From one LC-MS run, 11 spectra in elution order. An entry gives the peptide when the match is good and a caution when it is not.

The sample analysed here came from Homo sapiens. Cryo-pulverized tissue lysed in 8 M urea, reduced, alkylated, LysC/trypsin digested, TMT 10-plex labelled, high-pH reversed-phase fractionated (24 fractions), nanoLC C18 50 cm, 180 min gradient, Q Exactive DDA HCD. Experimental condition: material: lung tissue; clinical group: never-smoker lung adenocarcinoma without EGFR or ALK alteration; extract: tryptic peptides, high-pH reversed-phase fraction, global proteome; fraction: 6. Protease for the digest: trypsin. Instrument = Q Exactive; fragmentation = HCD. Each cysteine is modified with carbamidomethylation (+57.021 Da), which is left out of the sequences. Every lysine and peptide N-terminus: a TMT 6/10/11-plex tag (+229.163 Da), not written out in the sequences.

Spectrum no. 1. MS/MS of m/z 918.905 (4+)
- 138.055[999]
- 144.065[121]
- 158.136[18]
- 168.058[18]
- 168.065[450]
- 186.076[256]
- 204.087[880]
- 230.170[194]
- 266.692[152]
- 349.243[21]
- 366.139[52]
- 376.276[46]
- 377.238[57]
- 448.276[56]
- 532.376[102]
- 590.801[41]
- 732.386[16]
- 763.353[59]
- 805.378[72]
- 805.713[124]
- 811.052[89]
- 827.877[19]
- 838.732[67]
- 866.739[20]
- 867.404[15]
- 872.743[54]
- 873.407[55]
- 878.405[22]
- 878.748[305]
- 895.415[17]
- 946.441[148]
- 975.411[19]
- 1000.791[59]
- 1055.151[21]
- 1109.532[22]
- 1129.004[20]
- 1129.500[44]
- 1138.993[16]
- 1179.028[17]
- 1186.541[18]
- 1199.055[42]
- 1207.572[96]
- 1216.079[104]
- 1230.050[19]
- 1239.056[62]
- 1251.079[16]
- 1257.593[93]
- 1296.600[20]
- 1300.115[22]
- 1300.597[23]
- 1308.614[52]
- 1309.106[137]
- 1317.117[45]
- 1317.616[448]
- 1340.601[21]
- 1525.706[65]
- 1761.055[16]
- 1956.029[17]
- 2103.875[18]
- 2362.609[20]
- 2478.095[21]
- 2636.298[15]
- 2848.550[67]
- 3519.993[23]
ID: FANNTEGQCGTCTNDRK carrying about 1241 Da of N-glycan of unsettled composition
Reliability: 90%
Not ruled out: none found
Peaks accounted for: {"376.28": "y1", "532.38": "y2", "266.69": "y2(2+)", "590.80": "y8(2+)", "1525.71": "y11", "763.35": "y11(2+)", "827.88": "y12(2+)", "878.41": "y13(2+)", "377.24": "b1", "448.28": "b2", "946.44": "b7-17", "349.24": "a1", "138.06": "ox HexNAc fragment", "144.07": "ox HexNAc fragment", "168.07": "ox HexNAc-2H2O", "186.08": "ox HexNAc-H2O", "204.09": "ox HexNAc", "366.14": "ox HexHexNAc", "811.05": "Y0(3+)", "878.75": "Y1(3+)", "1216.08": "Y0(2+)", "1317.62": "Y1(2+)", "230.17": "tag ion"}

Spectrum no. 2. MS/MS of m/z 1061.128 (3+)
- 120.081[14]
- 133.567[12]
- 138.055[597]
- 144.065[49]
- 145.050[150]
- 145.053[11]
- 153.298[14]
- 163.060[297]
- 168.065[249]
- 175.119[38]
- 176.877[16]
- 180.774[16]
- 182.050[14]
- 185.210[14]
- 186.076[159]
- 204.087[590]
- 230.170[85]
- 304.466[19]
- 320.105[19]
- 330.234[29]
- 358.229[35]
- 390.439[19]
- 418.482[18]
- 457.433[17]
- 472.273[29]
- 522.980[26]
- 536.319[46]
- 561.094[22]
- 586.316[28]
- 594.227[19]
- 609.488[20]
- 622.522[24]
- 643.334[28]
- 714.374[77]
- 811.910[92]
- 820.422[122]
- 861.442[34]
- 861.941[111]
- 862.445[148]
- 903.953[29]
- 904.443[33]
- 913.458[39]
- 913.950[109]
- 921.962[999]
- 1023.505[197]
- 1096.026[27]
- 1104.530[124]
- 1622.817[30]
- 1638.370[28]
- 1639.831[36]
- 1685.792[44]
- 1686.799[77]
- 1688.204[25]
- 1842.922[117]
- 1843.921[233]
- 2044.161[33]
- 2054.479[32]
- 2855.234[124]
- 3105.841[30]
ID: QNNGAFN(HexNAc2Hex7)ETLFR isolated at M+1
Reliability: 90%
Not ruled out: none found
Chemical formula: C127[13C]4H207N22[15N]O67
Bonds covered: 8 of 11
Peaks accounted for: {"175.12": "y1", "536.32": "y4", "358.23": "b1", "472.27": "b2", "586.32": "b3", "643.33": "b4", "714.37": "b5", "861.44": "b6", "1104.53": "b8", "330.23": "a1", "138.06": "ox HexNAc fragment", "144.07": "ox HexNAc fragment", "168.07": "ox HexNAc-2H2O", "186.08": "ox HexNAc-H2O", "204.09": "ox HexNAc", "820.42": "Y0(2+)", "921.96": "Y1(2+)", "1023.51": "Y2(2+)", "1639.83": "Y0", "1842.92": "Y1", "120.08": "imm F", "230.17": "tag ion", "862.45": "b6 M+1", "1843.92": "Y1 M+1"}

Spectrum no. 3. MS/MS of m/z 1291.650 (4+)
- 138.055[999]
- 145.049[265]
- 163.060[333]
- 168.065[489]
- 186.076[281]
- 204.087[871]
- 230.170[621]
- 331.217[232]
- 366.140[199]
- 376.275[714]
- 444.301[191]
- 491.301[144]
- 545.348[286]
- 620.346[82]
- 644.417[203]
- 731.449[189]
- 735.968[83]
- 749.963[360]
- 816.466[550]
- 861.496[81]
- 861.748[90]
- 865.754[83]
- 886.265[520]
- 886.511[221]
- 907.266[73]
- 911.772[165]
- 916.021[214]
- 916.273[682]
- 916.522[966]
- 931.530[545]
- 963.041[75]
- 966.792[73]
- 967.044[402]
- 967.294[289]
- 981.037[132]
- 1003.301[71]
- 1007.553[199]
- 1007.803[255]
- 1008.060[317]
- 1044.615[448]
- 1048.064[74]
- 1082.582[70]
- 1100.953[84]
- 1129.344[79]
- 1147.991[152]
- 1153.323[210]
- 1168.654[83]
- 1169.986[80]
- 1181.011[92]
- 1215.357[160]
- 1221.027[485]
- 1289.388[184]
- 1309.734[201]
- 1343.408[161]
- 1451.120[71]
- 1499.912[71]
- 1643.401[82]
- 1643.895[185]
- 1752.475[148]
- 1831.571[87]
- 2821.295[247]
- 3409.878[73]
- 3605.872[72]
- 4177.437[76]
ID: TITVSAELPKPSISSNNSKPVEDK with an N-glycan of about 1705 Da, composition not settled, taking the precursor as the M+1 isotope peak
Reliability: 90%
Not ruled out: none found
Peaks accounted for: {"376.28": "y1", "491.30": "y2", "620.35": "y3", "816.47": "y5", "331.22": "b1", "444.30": "b2", "545.35": "b3", "644.42": "b4", "731.45": "b5", "931.53": "b7", "1044.62": "b8", "749.96": "b10(2+)", "138.06": "ox HexNAc fragment", "168.07": "ox HexNAc-2H2O", "186.08": "ox HexNAc-H2O", "204.09": "ox HexNAc", "366.14": "ox HexHexNAc", "916.02": "Y1(4+)", "966.79": "Y2(4+)", "1221.03": "Y1(3+)", "230.17": "tag ion", "916.27": "Y1(4+) M+1", "916.52": "Y1(4+) M+2"}

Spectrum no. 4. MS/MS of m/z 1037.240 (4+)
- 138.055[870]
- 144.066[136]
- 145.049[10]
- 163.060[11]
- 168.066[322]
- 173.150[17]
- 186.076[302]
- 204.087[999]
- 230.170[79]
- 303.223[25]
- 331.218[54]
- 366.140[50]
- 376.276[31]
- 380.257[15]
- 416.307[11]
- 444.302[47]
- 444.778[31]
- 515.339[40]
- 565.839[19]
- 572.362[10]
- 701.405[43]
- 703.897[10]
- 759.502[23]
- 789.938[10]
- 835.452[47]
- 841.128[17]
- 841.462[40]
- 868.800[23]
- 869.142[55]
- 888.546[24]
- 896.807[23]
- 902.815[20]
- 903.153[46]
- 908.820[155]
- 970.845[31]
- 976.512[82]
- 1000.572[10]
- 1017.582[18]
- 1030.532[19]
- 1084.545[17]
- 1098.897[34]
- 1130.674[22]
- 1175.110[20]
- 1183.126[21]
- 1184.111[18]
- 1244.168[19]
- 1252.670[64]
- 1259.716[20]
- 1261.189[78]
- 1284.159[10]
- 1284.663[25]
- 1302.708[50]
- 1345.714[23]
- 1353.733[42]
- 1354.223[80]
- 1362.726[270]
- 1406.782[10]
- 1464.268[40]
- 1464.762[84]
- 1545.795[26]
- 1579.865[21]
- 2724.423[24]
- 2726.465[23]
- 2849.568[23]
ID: TLAGEN(HexNAc4Hex5)QTAFEIEELNRK isolated at M+2
Reliability: 90%
Not ruled out: none found
Chemical formula: C166[13C]8H285N31[15N]2O81
Bonds covered: 13 of 17
Peaks accounted for: {"376.28": "y1", "759.50": "y4", "380.26": "y4(2+)", "888.55": "y5", "444.78": "y5(2+)", "1017.58": "y6", "1130.67": "y7", "565.84": "y7(2+)", "1259.72": "y8", "1406.78": "y9", "703.90": "y9(2+)", "789.94": "y11(2+)", "331.22": "b1", "444.30": "b2", "515.34": "b3", "572.36": "b4", "701.41": "b5", "1000.57": "y6-17", "1030.53": "y16-18(2+)", "303.22": "a1", "416.31": "a2", "138.06": "ox HexNAc fragment", "144.07": "ox HexNAc fragment", "168.07": "ox HexNAc-2H2O", "186.08": "ox HexNAc-H2O", "204.09": "ox HexNAc", "366.14": "ox HexHexNAc", "841.13": "Y0(3+)", "908.82": "Y1(3+)", "976.51": "Y2(3+)", "1084.55": "Y4(3+)", "1261.19": "Y0(2+)", "1362.73": "Y1(2+)", "1464.27": "Y2(2+)", "2724.42": "Y1", "230.17": "tag ion", "841.46": "Y0(3+) M+1", "1464.76": "Y2(2+) M+1"}

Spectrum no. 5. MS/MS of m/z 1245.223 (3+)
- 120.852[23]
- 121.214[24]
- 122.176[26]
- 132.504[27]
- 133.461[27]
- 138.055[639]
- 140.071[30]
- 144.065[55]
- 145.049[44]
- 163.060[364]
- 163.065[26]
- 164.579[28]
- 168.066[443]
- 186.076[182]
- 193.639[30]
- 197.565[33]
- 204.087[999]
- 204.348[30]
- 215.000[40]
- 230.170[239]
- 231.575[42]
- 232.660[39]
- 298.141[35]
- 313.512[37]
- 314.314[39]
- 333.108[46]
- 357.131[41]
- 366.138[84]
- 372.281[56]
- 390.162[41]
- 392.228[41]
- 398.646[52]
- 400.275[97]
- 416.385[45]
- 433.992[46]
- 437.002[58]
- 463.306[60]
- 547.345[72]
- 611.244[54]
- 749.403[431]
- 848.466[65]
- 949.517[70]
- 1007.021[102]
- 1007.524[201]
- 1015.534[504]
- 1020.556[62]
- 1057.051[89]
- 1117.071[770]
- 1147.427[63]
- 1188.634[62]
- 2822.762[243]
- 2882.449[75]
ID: GIFSDVTASVCN(HexNAc2Hex8)SSK isolated at M+1
Reliability: 90%
Not ruled out: none found
Chemical formula: C145[13C]8H252N22[15N]2O79S
Bonds covered: 7 of 14
Peaks accounted for: {"463.31": "y2", "400.28": "b2", "547.35": "b3", "749.40": "b5", "848.47": "b6", "949.52": "b7", "1020.56": "b8", "1188.63": "b10-18", "372.28": "a2", "138.06": "ox HexNAc fragment", "144.07": "ox HexNAc fragment", "168.07": "ox HexNAc-2H2O", "186.08": "ox HexNAc-H2O", "204.09": "ox HexNAc", "366.14": "ox HexHexNAc", "1015.53": "Y0(2+)", "1117.07": "Y1(2+)", "230.17": "tag ion"}

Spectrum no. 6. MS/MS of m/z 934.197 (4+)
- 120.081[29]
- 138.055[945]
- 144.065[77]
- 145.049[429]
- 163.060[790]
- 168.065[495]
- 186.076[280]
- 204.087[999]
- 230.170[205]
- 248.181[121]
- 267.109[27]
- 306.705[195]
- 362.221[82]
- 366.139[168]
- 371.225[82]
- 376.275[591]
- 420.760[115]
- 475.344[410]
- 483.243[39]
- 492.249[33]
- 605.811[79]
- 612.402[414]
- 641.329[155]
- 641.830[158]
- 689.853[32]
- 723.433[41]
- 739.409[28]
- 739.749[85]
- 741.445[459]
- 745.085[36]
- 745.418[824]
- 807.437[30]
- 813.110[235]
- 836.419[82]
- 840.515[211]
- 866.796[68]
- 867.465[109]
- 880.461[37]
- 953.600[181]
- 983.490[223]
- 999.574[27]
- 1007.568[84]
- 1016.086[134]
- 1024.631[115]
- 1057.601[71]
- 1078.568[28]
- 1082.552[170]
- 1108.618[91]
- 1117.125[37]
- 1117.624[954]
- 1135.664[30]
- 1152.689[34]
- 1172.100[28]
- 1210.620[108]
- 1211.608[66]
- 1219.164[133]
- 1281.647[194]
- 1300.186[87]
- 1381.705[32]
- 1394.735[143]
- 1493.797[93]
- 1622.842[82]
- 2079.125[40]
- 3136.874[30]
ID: TN(HexNAc2Hex8)STFVQALVEHVK
Reliability: 90%
Not ruled out: none found
Chemical formula: C150[13C]8H259N23[15N]2O76
Bonds covered: 8 of 13
Peaks accounted for: {"376.28": "y1", "475.34": "y2", "612.40": "y3", "306.71": "y3(2+)", "741.45": "y4", "371.23": "y4(2+)", "840.52": "y5", "420.76": "y5(2+)", "953.60": "y6", "1024.63": "y7", "1152.69": "y8", "1078.57": "b8", "723.43": "y4-18", "362.22": "y4-18(2+)", "1135.66": "y8-17", "138.06": "ox HexNAc fragment", "144.07": "ox HexNAc fragment", "168.07": "ox HexNAc-2H2O", "186.08": "ox HexNAc-H2O", "204.09": "ox HexNAc", "366.14": "ox HexHexNAc", "745.42": "Y1(3+)", "813.11": "Y2(3+)", "1016.09": "Y0(2+)", "1117.62": "Y1(2+)", "1219.16": "Y2(2+)", "1300.19": "Y3(2+)", "267.11": "internal EH", "120.08": "imm F", "230.17": "tag ion"}

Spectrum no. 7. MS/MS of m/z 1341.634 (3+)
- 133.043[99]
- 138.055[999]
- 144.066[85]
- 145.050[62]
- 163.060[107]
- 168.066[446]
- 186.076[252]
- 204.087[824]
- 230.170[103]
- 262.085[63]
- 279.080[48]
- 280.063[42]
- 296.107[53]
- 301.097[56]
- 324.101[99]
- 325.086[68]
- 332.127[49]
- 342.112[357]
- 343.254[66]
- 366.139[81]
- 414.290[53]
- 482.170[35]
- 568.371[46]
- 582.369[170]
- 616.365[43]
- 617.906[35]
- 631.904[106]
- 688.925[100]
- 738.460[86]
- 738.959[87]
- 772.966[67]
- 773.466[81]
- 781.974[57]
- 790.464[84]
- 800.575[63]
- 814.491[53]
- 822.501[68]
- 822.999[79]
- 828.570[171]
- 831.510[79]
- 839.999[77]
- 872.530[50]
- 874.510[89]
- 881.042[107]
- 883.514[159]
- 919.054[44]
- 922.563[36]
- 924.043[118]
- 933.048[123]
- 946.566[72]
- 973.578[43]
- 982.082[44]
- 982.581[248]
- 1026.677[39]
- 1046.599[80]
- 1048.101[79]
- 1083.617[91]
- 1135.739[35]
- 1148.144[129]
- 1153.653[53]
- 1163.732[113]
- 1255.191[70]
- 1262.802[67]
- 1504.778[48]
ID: no reliable match

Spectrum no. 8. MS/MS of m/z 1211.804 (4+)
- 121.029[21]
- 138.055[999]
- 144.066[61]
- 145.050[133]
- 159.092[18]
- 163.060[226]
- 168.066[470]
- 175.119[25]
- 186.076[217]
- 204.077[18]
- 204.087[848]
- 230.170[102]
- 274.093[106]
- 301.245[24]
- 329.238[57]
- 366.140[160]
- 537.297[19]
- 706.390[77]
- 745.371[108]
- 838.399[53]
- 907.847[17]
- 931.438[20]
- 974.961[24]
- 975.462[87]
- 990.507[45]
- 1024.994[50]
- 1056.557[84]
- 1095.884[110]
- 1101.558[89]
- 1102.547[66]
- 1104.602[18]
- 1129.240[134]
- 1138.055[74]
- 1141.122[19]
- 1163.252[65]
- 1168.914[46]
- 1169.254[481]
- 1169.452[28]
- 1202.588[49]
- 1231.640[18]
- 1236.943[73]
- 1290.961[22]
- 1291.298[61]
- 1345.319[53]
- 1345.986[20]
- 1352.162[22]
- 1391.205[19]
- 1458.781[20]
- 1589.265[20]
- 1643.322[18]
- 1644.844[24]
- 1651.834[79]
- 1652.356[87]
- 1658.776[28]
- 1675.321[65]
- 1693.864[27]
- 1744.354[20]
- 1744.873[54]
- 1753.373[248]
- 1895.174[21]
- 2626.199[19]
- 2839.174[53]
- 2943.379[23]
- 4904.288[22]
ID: VN(HexNAc2Hex7)GTWLQAGVVSWGEGCAQPNRPGIYTR isolated at M+1
Reliability: 90%
Not ruled out: none found
Chemical formula: C201[13C]4H321N44[15N]O87S
Bonds covered: 10 of 27
Peaks accounted for: {"175.12": "y1", "706.39": "y6", "537.30": "y9(2+)", "745.37": "y13(2+)", "838.40": "y15(2+)", "931.44": "y16(2+)", "974.96": "y17(2+)", "1102.55": "y20(2+)", "1138.06": "y21(2+)", "329.24": "b1", "1056.56": "y9-17", "1658.78": "y15-17", "301.25": "a1", "138.06": "ox HexNAc fragment", "144.07": "ox HexNAc fragment", "168.07": "ox HexNAc-2H2O", "186.08": "ox HexNAc-H2O", "204.09": "ox HexNAc", "366.14": "ox HexHexNAc", "1101.56": "Y0(3+)", "1169.25": "Y1(3+)", "1236.94": "Y2(3+)", "1290.96": "Y3(3+)", "1651.83": "Y0(2+)", "1753.37": "Y1(2+)", "159.09": "imm W", "230.17": "tag ion", "975.46": "y17(2+) M+1", "1291.30": "Y3(3+) M+1"}

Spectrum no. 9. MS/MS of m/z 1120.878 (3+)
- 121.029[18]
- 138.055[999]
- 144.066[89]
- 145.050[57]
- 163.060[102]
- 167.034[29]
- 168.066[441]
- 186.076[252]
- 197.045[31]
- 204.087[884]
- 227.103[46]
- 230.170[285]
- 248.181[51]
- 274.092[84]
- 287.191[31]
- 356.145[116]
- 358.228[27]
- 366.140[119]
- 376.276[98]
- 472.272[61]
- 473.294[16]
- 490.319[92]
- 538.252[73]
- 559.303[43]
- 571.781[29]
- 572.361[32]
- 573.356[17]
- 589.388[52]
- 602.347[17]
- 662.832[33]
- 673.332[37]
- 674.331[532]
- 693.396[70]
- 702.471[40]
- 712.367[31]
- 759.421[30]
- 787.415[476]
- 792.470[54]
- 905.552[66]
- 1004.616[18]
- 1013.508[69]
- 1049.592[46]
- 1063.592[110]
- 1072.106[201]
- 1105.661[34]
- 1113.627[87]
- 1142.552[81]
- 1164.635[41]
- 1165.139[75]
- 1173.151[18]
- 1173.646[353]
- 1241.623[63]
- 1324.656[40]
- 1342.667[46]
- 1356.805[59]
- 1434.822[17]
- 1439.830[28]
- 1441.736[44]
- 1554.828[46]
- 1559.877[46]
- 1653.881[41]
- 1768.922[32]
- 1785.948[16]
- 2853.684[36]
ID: GANSDLPEEVTVLVNK carrying about 1216 Da of N-glycan of unsettled composition, taking the precursor as the M+1 isotope peak
Reliability: 90%
Not ruled out: none found
Peaks accounted for: {"376.28": "y1", "490.32": "y2", "589.39": "y3", "702.47": "y4", "1356.81": "y10", "287.19": "b1", "358.23": "b2", "472.27": "b3", "559.30": "b4", "674.33": "b5", "787.42": "b6", "1013.51": "b8", "1142.55": "b9", "1241.62": "b10", "1342.67": "b11", "1441.74": "b12", "1554.83": "b13", "1653.88": "b14", "473.29": "y2-17", "572.36": "y3-17", "1324.66": "b11-18", "759.42": "a6", "138.06": "ox HexNAc fragment", "144.07": "ox HexNAc fragment", "168.07": "ox HexNAc-2H2O", "186.08": "ox HexNAc-H2O", "204.09": "ox HexNAc", "366.14": "ox HexHexNAc", "1072.11": "Y0(2+)", "1173.65": "Y1(2+)", "227.10": "internal PE", "356.15": "internal PEE", "230.17": "tag ion"}

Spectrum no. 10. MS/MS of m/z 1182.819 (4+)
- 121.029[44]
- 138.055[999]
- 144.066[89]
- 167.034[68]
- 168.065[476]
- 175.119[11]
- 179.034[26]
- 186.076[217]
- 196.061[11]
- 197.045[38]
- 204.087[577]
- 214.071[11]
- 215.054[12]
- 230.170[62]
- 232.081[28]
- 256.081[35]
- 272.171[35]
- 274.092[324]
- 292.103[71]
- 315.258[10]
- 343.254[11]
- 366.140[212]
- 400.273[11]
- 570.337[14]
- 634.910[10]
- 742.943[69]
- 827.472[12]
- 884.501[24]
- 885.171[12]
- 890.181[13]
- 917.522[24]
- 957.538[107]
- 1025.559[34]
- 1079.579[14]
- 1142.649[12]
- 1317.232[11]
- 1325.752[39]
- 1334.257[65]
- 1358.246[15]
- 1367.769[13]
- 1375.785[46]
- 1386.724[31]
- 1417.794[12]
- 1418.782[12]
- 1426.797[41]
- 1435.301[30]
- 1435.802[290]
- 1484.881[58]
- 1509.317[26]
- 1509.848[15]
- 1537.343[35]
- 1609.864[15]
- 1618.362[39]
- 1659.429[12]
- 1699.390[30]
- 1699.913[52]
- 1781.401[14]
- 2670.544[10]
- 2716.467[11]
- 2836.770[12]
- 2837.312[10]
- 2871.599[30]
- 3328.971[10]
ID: LGLGNNKITDIENGSLANIPR carrying about 2061 Da of N-glycan of unsettled composition
Reliability: 90%
Not ruled out: none found
Peaks accounted for: {"175.12": "y1", "272.17": "y2", "570.34": "y5", "827.47": "y8", "343.25": "b1", "400.27": "b2", "634.91": "b8(2+)", "1484.88": "b10", "742.94": "b10(2+)", "315.26": "a1", "138.06": "ox HexNAc fragment", "144.07": "ox HexNAc fragment", "168.07": "ox HexNAc-2H2O", "186.08": "ox HexNAc-H2O", "204.09": "ox HexNAc", "366.14": "ox HexHexNAc", "957.54": "Y1(3+)", "1334.26": "Y0(2+)", "1435.80": "Y1(2+)", "1537.34": "Y2(2+)", "1618.36": "Y3(2+)", "1699.39": "Y4(2+)", "230.17": "tag ion"}

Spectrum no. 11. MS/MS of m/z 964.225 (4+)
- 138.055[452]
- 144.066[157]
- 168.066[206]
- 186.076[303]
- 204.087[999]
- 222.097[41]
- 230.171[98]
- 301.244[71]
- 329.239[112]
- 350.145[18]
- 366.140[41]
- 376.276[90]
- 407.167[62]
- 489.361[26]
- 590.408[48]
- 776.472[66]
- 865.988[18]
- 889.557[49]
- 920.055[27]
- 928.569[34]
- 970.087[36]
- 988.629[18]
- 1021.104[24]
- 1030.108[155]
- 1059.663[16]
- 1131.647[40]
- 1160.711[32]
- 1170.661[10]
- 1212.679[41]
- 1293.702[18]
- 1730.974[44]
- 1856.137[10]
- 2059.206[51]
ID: VPGNVTAVLGETLK with an N-glycan of about 1997 Da, composition not settled, taking the precursor as the M+1 isotope peak
Reliability: 90%
Not ruled out: none found
Peaks accounted for: {"376.28": "y1", "489.36": "y2", "590.41": "y3", "776.47": "y5", "889.56": "y6", "988.63": "y7", "1059.66": "y8", "1160.71": "y9", "329.24": "b1", "301.24": "a1", "138.06": "ox HexNAc fragment", "144.07": "ox HexNAc fragment", "168.07": "ox HexNAc-2H2O", "186.08": "ox HexNAc-H2O", "204.09": "ox HexNAc", "366.14": "ox HexHexNAc", "928.57": "Y0(2+)", "1030.11": "Y1(2+)", "1131.65": "Y2(2+)", "1212.68": "Y3(2+)", "1293.70": "Y4(2+)", "1856.14": "Y0", "2059.21": "Y1", "230.17": "tag ion"}